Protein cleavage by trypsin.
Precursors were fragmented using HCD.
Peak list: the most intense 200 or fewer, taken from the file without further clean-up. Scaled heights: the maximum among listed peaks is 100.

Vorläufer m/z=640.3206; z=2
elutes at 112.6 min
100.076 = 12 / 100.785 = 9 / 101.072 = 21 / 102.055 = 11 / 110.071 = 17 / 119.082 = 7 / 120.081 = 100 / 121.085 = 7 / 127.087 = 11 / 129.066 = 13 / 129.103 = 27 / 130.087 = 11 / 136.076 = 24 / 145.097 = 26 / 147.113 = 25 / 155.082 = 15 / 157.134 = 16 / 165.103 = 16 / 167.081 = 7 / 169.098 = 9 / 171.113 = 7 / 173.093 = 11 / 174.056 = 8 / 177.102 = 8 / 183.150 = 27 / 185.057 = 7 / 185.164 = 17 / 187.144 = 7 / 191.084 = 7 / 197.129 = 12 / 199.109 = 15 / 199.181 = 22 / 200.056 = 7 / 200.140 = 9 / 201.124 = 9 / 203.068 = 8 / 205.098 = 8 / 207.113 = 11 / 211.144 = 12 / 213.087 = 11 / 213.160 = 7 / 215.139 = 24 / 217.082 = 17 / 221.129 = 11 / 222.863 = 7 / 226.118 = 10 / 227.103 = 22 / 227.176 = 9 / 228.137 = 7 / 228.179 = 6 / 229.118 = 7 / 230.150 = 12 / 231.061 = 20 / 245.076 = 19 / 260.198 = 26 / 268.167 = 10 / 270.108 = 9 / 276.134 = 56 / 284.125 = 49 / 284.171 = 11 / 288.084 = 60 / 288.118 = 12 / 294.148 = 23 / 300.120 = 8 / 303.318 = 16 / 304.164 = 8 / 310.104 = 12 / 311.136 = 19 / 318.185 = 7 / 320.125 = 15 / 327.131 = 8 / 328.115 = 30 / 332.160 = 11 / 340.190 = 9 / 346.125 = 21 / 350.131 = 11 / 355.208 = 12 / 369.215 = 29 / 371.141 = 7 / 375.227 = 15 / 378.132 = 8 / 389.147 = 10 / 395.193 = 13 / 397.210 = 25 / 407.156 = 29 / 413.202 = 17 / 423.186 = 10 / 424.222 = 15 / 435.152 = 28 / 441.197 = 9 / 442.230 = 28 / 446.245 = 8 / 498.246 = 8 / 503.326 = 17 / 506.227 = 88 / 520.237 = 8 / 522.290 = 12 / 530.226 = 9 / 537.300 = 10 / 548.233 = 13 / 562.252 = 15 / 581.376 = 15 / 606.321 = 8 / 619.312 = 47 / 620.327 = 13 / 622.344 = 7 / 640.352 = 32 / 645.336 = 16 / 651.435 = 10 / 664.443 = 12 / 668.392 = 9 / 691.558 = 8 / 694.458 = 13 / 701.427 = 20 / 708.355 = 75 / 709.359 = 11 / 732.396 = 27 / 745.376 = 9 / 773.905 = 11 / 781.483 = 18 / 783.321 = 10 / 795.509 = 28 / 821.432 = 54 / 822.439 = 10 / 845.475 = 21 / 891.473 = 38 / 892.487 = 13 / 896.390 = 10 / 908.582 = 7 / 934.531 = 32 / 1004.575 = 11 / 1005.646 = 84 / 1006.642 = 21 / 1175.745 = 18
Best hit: DDGFLILPDM(+15.99)K, very likely
Molecular formula: C57H90N12O19S
Mass error: +7.9 ppm
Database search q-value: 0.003
Residues whose order the peaks leave open: P8-D9
What each peak is:
y1 147.113
y2 294.148
y4 506.227
y5 619.312
y6 732.396
y7 845.475
b2 231.061
b3 288.084
b4 435.152
b5 548.233
y1-H2O 129.103
y1-NH3 130.087
y2-CH4SO 230.150
y4-CH4SO 442.230
y7-CH4SO 781.483
b5-H2O 530.226
a2 203.068
a4 407.156
a5 520.237
internal-DGF 320.125
immonium F 120.081
immonium F iso1 121.085